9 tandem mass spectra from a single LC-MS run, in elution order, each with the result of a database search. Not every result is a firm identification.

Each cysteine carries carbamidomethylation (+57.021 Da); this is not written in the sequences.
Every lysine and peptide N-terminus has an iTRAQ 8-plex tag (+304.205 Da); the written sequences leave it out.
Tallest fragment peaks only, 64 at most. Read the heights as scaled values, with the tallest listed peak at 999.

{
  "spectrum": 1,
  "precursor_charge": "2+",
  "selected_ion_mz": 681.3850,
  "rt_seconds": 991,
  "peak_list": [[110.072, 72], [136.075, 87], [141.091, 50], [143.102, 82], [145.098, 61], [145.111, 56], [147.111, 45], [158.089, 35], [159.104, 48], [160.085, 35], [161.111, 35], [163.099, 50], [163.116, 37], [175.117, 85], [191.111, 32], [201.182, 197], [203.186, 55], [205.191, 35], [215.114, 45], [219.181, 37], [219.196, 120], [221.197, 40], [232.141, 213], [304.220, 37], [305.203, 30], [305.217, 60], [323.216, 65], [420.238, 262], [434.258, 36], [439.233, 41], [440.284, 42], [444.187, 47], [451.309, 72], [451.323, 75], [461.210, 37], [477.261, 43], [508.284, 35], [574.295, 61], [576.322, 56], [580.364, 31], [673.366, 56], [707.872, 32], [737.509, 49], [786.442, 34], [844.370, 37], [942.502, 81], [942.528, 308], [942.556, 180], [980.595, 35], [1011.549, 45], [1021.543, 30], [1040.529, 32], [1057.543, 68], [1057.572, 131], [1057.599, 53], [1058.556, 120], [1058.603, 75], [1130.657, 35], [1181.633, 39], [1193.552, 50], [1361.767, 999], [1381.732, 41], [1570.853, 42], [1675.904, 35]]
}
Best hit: N(deam)GVLVLGGDGR
Probability correct: 99%
Matched peaks: precursor+ (1361.767), y10+ (942.528), b1+ (420.238), y2+ (232.141), y1+ (175.117), y6+ (574.295), y7+ (673.366), b3+ (576.322), y5-NH3+ (444.187), y2-NH3+ (215.114), b2+ (477.261), y5+ (461.210), y9-H2O++ (434.258), b9+ (1130.657), y8+ (786.442)

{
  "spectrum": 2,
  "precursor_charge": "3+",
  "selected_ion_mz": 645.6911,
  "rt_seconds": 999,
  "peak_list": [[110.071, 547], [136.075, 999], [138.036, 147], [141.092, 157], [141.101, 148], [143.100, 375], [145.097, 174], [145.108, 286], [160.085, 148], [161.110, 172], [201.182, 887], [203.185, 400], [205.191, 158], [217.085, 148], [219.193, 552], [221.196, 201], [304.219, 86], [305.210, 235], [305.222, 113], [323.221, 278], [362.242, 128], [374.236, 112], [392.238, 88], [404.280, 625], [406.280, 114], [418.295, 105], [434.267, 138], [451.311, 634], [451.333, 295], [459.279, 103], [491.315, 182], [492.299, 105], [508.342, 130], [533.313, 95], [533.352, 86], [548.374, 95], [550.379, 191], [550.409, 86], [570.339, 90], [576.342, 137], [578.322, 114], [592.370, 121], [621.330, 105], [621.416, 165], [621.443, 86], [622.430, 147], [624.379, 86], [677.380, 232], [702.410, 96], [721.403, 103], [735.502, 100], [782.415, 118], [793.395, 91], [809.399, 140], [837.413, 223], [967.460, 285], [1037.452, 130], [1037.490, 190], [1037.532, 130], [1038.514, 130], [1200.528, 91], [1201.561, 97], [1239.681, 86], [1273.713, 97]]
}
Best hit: VSEGCEAYIAVK at M+1
Probability correct: 99%
Matched peaks: immonium Y (136.075), y1+ (451.311), b1+ (404.280), tag ion (305.210), b4+ (677.380), b5+ (837.413), y2+ (550.379), b7+ (1037.490), b2+ (491.315), y3+ (621.416), a3+ (592.370), b8+ (1200.528), y2-NH3+ (533.352), y8-H2O+ (1239.681)

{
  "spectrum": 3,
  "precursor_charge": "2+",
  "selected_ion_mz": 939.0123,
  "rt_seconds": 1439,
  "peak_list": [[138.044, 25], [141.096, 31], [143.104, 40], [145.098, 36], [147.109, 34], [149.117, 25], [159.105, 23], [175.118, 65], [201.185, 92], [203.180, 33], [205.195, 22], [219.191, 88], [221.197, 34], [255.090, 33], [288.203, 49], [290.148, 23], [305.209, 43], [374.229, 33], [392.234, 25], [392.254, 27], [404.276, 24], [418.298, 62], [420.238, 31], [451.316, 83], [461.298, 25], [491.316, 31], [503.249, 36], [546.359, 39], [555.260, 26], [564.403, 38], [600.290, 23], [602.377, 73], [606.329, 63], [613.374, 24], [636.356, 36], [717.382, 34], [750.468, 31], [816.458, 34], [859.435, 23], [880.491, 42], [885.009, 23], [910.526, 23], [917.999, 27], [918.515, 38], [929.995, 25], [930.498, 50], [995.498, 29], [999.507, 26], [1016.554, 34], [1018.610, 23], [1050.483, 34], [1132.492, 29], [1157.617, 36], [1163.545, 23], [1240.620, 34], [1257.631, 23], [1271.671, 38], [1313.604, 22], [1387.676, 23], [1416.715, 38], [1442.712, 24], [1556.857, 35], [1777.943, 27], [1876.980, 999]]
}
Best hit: LQVSEAEVN(deam)NISIR
Probability correct: 40%
Could also be: LQVSEAEVNN(deam)ISIR, 30%
Matched peaks (best match): y1+ (175.118), b1+ (418.298), precursor-NH3++ (930.498), y2+ (288.203), b2+ (546.359), y9+ (1016.554), y7+ (816.458), y6+ (717.382), y9-NH3+ (999.507), precursor-H2O++ (929.995), y13-NH3+ (1442.712)

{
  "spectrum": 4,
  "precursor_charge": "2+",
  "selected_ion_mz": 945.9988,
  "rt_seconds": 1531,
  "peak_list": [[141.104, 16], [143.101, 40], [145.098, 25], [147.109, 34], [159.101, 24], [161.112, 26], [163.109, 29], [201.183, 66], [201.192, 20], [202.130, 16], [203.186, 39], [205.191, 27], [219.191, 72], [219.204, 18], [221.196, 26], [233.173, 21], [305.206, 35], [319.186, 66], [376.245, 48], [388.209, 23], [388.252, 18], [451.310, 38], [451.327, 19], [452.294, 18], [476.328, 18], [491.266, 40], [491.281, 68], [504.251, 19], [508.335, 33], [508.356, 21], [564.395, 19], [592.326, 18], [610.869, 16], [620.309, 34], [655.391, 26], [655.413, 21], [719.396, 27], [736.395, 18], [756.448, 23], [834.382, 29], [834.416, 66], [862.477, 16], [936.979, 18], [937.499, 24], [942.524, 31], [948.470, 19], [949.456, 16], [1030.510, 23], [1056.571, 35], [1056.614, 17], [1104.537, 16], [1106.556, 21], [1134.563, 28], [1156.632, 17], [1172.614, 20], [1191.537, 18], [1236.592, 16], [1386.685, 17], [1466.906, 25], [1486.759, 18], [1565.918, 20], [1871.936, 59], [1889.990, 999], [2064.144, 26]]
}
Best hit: ADEVDNWTFGK at M+1
Probability correct: 99%
Matched peaks: b2+ (491.281), b5+ (834.416), b1+ (376.245), y1+ (451.310), y6+ (1056.571), b3+ (620.309), y2+ (508.335), y5+ (942.524), b4+ (719.396), y4+ (756.448), y3+ (655.413), b6+ (948.470), precursor-NH3++ (936.979), a3+ (592.326)

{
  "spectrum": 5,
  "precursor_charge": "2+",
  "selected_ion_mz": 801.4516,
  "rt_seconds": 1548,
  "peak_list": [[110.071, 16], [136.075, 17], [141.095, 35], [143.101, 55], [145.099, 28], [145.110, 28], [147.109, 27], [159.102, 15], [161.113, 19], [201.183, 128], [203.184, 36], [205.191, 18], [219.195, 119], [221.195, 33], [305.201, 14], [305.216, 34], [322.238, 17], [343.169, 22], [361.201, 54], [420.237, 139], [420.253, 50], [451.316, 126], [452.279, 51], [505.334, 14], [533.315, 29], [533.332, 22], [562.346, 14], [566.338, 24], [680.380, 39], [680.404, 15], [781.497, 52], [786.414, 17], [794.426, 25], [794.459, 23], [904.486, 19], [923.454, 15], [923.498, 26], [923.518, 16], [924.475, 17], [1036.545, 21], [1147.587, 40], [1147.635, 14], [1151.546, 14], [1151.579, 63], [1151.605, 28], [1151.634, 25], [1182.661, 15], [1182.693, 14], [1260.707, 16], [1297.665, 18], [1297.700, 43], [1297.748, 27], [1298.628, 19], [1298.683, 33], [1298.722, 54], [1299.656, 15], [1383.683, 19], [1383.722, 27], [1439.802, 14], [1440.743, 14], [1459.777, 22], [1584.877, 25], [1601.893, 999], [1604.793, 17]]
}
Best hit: DLFNELDK
Probability correct: 98%
Matched peaks: precursor+ (1601.893), b1+ (420.237), y1+ (451.316), b7+ (1151.579), b4+ (794.426), y2+ (566.338), b2+ (533.332), b6+ (1036.545), y5-H2O+ (904.486), b5+ (923.454), y7+ (1182.661), b3+ (680.404), a2+ (505.334)

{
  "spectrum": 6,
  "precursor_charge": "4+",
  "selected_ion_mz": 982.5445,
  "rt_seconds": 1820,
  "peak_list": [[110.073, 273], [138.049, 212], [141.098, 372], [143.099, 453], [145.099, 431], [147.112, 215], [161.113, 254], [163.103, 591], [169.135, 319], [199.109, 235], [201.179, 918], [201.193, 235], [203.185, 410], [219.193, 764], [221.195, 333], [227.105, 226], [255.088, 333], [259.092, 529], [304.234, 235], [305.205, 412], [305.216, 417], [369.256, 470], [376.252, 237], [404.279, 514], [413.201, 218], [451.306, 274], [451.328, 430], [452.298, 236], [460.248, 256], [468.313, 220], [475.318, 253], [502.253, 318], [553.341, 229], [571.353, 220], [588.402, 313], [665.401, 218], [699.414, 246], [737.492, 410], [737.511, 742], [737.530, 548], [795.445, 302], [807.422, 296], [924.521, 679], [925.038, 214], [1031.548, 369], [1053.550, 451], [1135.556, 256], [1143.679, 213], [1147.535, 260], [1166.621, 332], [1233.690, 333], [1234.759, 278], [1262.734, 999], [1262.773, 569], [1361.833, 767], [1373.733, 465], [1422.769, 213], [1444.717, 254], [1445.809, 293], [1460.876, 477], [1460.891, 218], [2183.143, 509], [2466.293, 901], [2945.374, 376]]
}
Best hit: KPTPTEVVPVSPEDDQKIEEELQHLR at M+1
Probability correct: 90%
Matched peaks: y18+ (2466.293), b7+ (1361.833), b1+ (737.511), b6+ (1262.773), y15+ (2183.143), b1++ (369.256), y8+ (1053.550), tag ion (305.216), y24+++ (1031.548), y9+ (1166.621), y6+ (795.445), immonium H (110.073), b3++ (468.313), b8+ (1460.891)

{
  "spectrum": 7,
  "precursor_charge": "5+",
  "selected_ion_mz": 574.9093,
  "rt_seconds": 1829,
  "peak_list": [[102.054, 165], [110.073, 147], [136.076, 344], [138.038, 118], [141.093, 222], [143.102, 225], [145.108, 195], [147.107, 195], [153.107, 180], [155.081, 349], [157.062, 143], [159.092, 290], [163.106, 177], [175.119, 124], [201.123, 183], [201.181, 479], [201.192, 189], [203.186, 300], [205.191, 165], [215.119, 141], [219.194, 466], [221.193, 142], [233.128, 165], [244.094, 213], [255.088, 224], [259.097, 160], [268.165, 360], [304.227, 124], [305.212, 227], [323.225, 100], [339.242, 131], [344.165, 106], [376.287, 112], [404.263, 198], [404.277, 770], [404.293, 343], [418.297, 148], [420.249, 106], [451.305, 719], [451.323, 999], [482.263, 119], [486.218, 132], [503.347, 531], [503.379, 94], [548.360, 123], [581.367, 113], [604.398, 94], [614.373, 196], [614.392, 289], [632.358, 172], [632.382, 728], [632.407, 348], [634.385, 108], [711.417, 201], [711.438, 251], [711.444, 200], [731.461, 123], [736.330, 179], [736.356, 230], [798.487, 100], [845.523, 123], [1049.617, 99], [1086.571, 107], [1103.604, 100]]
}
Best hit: VVEVNEELN(deam)SSPGLVNSSPYK
Probability correct: 35%
Could also be: VVEVNEELNSSPGLVN(deam)SSPYK, 30%; VVEVNEELNSSPGLVNSSPYK at M+1, 10%
Matched peaks (best match): y1+ (451.323), b1+ (404.277), b3+ (632.382), b2+ (503.347), int PGL (268.165), immonium Y (136.076), y3+ (711.438), tag ion (305.212), y2+ (614.373), immonium E (102.054), int NEEL (486.218), b4+ (731.461), a1+ (376.287), b7-NH3+ (1086.571), b7+ (1103.604), a3+ (604.398)

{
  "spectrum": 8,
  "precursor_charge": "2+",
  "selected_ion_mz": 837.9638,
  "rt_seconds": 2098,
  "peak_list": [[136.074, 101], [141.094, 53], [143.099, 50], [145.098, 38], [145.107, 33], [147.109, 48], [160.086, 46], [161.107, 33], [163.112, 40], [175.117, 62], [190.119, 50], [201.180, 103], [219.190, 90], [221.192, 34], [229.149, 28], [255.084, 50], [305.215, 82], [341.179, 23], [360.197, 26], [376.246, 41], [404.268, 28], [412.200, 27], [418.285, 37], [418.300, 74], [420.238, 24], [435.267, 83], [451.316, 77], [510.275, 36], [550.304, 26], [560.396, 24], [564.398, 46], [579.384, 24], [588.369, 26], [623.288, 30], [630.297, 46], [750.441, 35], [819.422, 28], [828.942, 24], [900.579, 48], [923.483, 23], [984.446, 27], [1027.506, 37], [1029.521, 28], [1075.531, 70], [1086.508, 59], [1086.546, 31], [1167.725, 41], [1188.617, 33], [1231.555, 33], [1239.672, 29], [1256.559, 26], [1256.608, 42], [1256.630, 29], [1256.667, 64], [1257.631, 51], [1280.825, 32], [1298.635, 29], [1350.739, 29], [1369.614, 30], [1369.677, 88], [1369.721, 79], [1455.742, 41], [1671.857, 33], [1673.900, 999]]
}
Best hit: LGLGGTSYADFIR at M+1
Probability correct: 50%
Matched peaks: immonium Y (136.074), y3+ (435.267), tag ion (305.215), b1+ (418.300), y1+ (175.117), y10+ (1086.508), y12+ iso1 (1257.631), b10+ (1239.672), y12+ (1256.630), y4+ (550.304), precursor-NH3++ (828.942)

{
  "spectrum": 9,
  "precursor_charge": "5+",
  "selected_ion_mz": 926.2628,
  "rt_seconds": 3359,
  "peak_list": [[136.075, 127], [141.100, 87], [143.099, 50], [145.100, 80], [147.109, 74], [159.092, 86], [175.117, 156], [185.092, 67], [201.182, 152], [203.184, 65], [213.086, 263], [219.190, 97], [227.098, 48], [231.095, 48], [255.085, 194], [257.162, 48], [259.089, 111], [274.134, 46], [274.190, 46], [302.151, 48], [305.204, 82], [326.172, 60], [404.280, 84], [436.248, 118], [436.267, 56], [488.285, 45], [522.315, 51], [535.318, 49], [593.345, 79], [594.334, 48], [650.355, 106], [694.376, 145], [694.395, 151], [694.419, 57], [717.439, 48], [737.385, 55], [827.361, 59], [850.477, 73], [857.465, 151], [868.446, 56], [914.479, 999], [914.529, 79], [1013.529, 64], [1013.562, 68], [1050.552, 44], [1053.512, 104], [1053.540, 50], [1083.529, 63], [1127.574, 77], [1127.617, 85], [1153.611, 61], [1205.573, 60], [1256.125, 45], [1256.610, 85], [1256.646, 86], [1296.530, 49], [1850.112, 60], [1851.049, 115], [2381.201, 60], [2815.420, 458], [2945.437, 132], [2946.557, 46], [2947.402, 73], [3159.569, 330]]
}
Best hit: none found

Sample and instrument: This one is from Arachis hypogaea. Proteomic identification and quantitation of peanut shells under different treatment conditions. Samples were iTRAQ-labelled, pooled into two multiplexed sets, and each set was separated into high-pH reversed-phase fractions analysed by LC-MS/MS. Experimental condition: run type: fraction series; material: shell; extract: high-pH reversed-phase peptide fraction; itraq channels: mixed treatment conditions. Proteins were subjected to digestion with trypsin. Instrument | TripleTOF 5600.